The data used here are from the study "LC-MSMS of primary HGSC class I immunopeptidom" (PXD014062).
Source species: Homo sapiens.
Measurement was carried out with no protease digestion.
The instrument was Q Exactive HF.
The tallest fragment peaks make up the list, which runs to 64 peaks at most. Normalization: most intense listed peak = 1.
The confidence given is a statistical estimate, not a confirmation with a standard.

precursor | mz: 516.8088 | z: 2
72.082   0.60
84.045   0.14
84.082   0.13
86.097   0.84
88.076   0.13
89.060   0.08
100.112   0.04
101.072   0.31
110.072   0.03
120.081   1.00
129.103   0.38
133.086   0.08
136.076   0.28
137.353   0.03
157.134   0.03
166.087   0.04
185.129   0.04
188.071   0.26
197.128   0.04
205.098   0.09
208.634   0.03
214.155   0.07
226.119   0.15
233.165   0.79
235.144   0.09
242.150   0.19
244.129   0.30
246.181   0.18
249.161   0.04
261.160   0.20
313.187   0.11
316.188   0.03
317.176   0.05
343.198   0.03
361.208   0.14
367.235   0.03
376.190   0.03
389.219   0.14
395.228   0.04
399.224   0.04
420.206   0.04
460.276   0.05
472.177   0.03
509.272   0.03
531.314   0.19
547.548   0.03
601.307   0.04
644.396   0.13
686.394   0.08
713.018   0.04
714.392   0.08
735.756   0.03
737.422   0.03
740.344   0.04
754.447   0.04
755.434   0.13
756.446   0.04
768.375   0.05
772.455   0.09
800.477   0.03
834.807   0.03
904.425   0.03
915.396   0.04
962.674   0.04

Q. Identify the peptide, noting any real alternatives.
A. FLQLAVDKV (prob. 0.99)

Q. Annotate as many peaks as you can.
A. 72.08 -> imm. V, 84.05 -> imm. Q-NH3, 84.08 -> imm. K-NH3, 86.10 -> imm. L/I, 101.07 -> imm. Q, 120.08 -> imm. F, 157.13 -> int(LA-CO), 185.13 -> int(LA), 214.16 -> int(LQ-CO), 233.17 -> a2, 242.15 -> int(LQ), 244.13 -> int(DK), 246.18 -> y2, 261.16 -> b2, 313.19 -> int(QLA), 343.20 -> y3-H2O, 361.21 -> y3, 389.22 -> b3, 399.22 -> int(LAVD), 460.28 -> y4, 531.31 -> y5, 644.40 -> y6, 754.45 -> y7-H2O, 755.43 -> y7-NH3, 772.46 -> y7

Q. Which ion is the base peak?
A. m/z 120.081, ion imm. F, the immonium ion of phenylalanine.

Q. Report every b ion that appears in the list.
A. b2 and b3.

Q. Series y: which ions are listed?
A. y2, y3, y4, y5, y6 and y7.